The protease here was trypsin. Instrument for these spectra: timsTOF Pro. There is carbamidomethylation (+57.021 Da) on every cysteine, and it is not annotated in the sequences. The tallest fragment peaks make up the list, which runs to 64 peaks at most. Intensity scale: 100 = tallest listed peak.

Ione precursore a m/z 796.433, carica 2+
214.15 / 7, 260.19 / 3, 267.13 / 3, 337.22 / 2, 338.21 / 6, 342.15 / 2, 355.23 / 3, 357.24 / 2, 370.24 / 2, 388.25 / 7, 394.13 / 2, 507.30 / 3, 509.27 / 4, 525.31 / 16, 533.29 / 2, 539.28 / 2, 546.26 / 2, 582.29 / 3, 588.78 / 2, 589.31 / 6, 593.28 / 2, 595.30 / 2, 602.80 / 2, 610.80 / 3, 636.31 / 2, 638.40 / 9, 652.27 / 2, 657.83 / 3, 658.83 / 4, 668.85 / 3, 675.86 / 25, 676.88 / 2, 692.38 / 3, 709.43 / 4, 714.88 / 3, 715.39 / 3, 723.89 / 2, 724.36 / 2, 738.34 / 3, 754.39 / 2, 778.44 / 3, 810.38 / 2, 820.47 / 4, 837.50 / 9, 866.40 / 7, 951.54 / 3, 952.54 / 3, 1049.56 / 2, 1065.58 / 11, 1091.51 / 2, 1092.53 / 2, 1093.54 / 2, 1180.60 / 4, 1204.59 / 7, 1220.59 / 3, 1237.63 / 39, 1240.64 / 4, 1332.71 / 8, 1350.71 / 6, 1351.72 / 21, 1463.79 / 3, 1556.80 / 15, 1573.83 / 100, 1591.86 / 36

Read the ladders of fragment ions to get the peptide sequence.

The precursor, m/z 796.433 with charge state 2+, has neutral mass 1590.851 Da.

y ladder, read from the C-terminal end, beginning with water plus a proton (19.018):
y2 260.19: +241.17 = tentatively K + L/I, order unknown
y3 388.25: +128.06 = Q
y4 525.31: +137.06 = H
y5 638.40: +113.09 = L/I
y6 709.43: +71.03 = A
y7 837.50: +128.07 = Q
y8 951.54: +114.04 = N
y9 1065.58: +114.04 = N
y10 1180.60: +115.02 = D
y11 1237.63: +57.03 = G
y12 1350.71: +113.08 = L/I
y13 1463.79: +113.08 = L/I
The whole peptide (MH+) lies 128.07 above the last y ion, matching Q

Series: b; read from: N-terminus; start: a proton (1.007):
b? 355.23: +354.22 = an unassigned stretch
b? 1204.59: +849.36 = an unassigned stretch
How far from the last b ion to MH+ minus water? 369.26 = an unassigned stretch

Result: QLLGDNNQALHQ<gap 241.17>, incomplete where a mass is shown. Mass does not tell L from I, so L stands for either.

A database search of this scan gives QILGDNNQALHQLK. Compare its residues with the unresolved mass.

241.17 Da is LK, whose residues add up to 241.179.
Calculated mass 1590.848 Da; observed 1590.851 Da.

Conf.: 99%
Peaks accounted for:
214.15 a2
260.19 y2
337.22 b3-H2O
338.21 b3-NH3
355.23 b3
370.24 y3-H2O
388.25 y3
507.30 y4-H2O
509.27 b5-H2O
525.31 y4
533.29 y9^2+
582.29 y10-NH3^2+
602.80 b11^2+
610.80 y11-NH3^2+
638.40 y5
657.83 b12-H2O^2+
675.86 y12^2+
709.43 y6
714.88 b13-NH3^2+
723.89 y13-NH3^2+
738.34 b7-NH3
820.47 y7-NH3
837.50 y7
866.40 b8-NH3
951.54 y8
1065.58 y9
1180.60 y10
1204.59 b11
1220.59 y11-NH3
1237.63 y11
1332.71 y12-H2O
1350.71 y12
1463.79 y13
1591.86 parent